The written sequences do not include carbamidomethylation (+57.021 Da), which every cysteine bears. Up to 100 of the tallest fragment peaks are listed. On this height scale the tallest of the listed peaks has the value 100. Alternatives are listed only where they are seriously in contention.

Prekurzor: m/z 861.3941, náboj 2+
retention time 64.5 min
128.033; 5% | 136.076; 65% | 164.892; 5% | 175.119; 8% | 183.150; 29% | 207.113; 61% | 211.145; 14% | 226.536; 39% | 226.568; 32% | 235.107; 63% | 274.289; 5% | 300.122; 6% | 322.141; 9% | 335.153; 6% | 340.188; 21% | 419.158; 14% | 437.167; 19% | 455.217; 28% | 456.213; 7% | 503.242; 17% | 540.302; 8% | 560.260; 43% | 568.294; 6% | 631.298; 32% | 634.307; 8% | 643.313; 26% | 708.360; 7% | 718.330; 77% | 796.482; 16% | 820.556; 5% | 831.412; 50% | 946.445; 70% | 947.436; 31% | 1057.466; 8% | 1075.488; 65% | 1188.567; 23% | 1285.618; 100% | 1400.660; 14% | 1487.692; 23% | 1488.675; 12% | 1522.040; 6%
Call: YASDPLEDLSAGPACR
Certainty: confident
Monoisotopic mass: 1720.7726 Da | Error: +0.6 ppm | Backbone bonds with an ion: 13 of 15 | Observed mass: 1720.774 Da | Order taken from the database: Y1-A2, P13-A14
Matched peaks: y12 at 1285.618, y7 at 718.330, y9 at 946.445, imm. Y at 136.076, y10 at 1075.488, b2 at 235.107, a2 at 207.113, y8 at 831.412, y5 at 560.260, y6 at 631.298, internal PL-28 at 183.150, internal DPLE at 455.217, y12(2+) at 643.313, y11 at 1188.567, y14 at 1487.692, internal PLE at 340.188, b4 at 437.167, y4 at 503.242, y13 at 1400.660, internal PL at 211.145, b4-18 at 419.158, b3 at 322.141, y12-18(2+) at 634.307, y10-18 at 1057.466, y1 at 175.119, y2 at 335.153, internal SDP at 300.122, internal PLEDL at 568.294

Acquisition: The sample was sourced from Fomitopsis pinicola. Digestion was done with trypsin. Analysis was carried out on Orbitrap Exploris 480.